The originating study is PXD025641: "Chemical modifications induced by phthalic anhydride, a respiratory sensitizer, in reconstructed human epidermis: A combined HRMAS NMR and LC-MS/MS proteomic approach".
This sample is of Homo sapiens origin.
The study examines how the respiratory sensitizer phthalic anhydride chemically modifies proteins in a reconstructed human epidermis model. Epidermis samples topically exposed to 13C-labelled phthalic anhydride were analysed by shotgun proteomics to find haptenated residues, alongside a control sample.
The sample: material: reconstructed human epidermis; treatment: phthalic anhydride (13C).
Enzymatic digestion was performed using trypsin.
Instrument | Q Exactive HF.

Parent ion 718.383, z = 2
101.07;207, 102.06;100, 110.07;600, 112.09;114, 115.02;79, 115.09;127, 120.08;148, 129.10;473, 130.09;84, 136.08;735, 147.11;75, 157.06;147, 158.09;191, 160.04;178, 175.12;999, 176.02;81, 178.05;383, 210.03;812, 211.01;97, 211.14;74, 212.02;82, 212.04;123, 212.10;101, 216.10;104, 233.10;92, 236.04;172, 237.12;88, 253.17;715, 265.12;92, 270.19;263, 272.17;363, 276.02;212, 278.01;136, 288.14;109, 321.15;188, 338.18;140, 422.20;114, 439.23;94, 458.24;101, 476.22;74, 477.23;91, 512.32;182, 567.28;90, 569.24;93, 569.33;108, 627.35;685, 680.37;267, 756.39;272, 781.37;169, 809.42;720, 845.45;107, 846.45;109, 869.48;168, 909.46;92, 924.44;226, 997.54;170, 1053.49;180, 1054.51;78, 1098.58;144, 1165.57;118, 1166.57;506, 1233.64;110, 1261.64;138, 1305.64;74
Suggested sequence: QLKAWEWRYR
Certainty: 85%
Calculated mass: 1434.7521 Da
Share of listed intensity explained: 30%
Cleavages seen: 4 of 9
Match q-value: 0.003
Organism: Homo sapiens
Fragment matches: 175.12 y_1, 338.18 y_2, 680.37 y_4, 809.42 y_5, 756.39 b_6, 1098.58 b_8, 1261.64 b_9, 158.09 y_1-NH3, 321.15 y_2-NH3, 101.07 a_1, 102.06 Imm-E, 112.09 Imm-R-NH3, 136.08 Imm-Y